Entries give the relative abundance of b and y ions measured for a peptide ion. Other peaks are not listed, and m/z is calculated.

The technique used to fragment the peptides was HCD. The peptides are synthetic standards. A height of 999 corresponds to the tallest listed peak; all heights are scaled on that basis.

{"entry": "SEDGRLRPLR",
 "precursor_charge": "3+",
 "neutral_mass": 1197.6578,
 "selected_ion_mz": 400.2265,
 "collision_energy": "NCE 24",
 "m_z": [175.119, 193.132, 217.082, 271.182, 327.724, 332.109, 385.256, 407.712, 434.285, 491.799, 512.780, 545.231, 556.320],
 "int": [764, 59, 881, 59, 294, 118, 705, 999, 411, 881, 411, 59, 235],
 "annotation": ["y1", "y3++", "b2", "y4++", "y5++", "b3", "y3", "b7++", "y7++", "y8++", "b9++", "b5", "y9++"]}

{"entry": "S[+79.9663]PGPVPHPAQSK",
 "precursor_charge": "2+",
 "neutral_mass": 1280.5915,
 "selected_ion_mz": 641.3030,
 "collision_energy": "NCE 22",
 "m_z": [147.113, 234.145, 265.058, 322.080, 362.203, 382.706, 480.767, 509.277, 518.201, 530.293, 557.804, 752.313, 764.405, 960.526, 1048.461],
 "int": [10, 40, 20, 40, 20, 40, 150, 999, 60, 130, 889, 70, 280, 100, 40],
 "annotation": ["y1", "y2", "b2", "b3", "y3", "y7++", "y9++", "y10++", "b5", "y5", "y11++", "b7", "y7", "y9", "b10"]}

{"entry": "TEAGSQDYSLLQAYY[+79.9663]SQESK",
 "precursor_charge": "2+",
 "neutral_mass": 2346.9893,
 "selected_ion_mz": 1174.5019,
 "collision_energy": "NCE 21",
 "m_z": [147.113, 234.145, 363.187, 446.188, 491.246, 574.247, 578.278, 689.274, 821.308, 852.337, 939.369, 984.371, 995.427, 1023.938, 1052.453, 1055.408, 1059.457, 1165.537, 1183.467, 1293.596, 1296.551, 1364.633, 1409.635, 1496.667, 1527.696, 1659.730, 1774.757],
 "int": [30, 160, 100, 40, 40, 120, 320, 220, 549, 280, 130, 569, 110, 230, 250, 869, 490, 999, 470, 280, 539, 210, 190, 340, 170, 130, 90],
 "annotation": ["y1", "y2", "y3", "b5", "y4", "b6", "y5", "b7", "y6", "b8", "b9", "y7", "y16++", "y17++", "b10", "y8", "y18++", "b11", "y9", "b12", "y10", "b13", "y11", "y12", "b14", "y13", "y14"]}

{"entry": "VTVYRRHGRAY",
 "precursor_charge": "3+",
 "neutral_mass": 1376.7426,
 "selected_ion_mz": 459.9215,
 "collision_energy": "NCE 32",
 "m_z": [182.081, 201.123, 302.154, 380.204, 388.232, 458.255, 466.241, 539.786, 563.323, 589.320, 603.300, 639.844, 775.457],
 "int": [91, 318, 45, 136, 318, 91, 182, 182, 91, 545, 545, 999, 45],
 "annotation": ["y1", "b2", "y5++", "y6++", "b6++", "y7++", "y4", "y8++", "b9++", "y9++", "y5", "y10++", "b6"]}

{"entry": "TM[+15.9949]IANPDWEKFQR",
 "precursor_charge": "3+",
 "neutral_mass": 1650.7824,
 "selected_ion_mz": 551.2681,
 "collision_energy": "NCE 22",
 "m_z": [249.090, 362.174, 447.235, 553.275, 610.296, 645.815, 702.357, 775.875],
 "int": [296, 74, 74, 148, 148, 481, 999, 37],
 "annotation": ["b2", "b3", "y6++", "y8++", "y9++", "y10++", "y11++", "y12++"]}

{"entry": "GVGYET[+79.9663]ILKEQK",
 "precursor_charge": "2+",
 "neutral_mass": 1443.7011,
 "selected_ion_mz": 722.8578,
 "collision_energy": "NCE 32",
 "m_z": [147.113, 157.097, 214.119, 275.171, 377.182, 404.214, 506.225, 532.309, 534.770, 616.302, 644.813, 645.393, 694.347, 758.477, 939.491, 1068.534, 1170.544, 1231.597, 1288.618, 1298.603],
 "int": [320, 370, 380, 410, 60, 430, 80, 739, 50, 110, 699, 999, 70, 450, 120, 140, 110, 40, 210, 40],
 "annotation": ["y1", "b2", "b3", "y2", "b4", "y3", "b5", "y4", "y8++", "y9++", "y10++", "y5", "y11++", "y6", "y7", "y8", "b10", "y9", "y10", "b11"]}